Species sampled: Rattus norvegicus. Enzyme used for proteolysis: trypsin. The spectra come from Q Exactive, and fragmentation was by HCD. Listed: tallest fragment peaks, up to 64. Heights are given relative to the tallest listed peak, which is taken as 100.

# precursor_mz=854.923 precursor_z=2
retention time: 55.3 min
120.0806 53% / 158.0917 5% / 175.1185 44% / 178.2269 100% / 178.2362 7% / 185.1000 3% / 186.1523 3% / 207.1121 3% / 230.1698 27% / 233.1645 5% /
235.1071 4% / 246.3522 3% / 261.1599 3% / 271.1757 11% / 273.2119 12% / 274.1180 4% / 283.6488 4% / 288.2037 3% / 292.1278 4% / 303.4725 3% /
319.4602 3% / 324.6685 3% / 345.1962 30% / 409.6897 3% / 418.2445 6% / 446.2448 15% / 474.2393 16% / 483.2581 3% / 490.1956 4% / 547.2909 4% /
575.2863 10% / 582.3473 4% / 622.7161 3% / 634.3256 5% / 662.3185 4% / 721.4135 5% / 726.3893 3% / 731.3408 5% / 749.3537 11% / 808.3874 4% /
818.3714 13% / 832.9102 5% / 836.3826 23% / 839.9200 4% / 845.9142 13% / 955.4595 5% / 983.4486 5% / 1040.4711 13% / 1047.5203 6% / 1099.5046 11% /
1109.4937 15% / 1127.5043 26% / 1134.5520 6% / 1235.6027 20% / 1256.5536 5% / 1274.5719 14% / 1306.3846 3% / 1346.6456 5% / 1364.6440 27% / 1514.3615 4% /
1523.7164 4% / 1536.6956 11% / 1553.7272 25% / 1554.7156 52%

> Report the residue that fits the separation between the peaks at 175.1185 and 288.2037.
Subtraction gives 113.0852, which matches the residue mass of leucine or isoleucine (L/I) (113.0841).

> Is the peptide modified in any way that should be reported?
Yes, this peptide has a TMT 6/10/11-plex tag on the N-terminus.

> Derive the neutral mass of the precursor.
1707.831 Da = 2 × (m/z − 1.00728).

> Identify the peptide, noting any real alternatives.
#1 [TMT6plex]-DETSSSFGSFFLR, 99%

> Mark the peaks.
[(120.0806, "imm(F)"), (158.0917, "y1-NH3"), (175.1185, "y1"), (207.1121, "internal-SF-CO"), (230.1698, "cleaved tag"), (233.1645, "internal-FL-CO"), (235.1071, "internal-SF"), (261.1599, "internal-FL"), (271.1757, "y2-NH3"), (274.1180, "internal-SFG-H2O"), (288.2037, "y2"), (292.1278, "internal-SFG"), (345.1962, "b1"), (418.2445, "y3-NH3"), (446.2448, "a2"), (474.2393, "b2"), (547.2909, "a3"), (575.2863, "b3"), (634.3256, "a4"), (662.3185, "b4"), (726.3893, "y6"), (731.3408, "b5-H2O"), (749.3537, "b5"), (808.3874, "a6"), (818.3714, "b6-H2O"), (836.3826, "b6"), (845.9142, "precursor-H2O^2"), (955.4595, "a7"), (983.4486, "b7"), (1040.4711, "b8"), (1047.5203, "y9"), (1099.5046, "a9"), (1109.4937, "b9-H2O"), (1127.5043, "b9"), (1134.5520, "y10"), (1235.6027, "y11"), (1256.5536, "b10-H2O"), (1274.5719, "b10"), (1346.6456, "y12-H2O"), (1364.6440, "y12")]

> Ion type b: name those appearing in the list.
b1, b2, b3, b4, b5, b6, b7, b8, b9 and b10.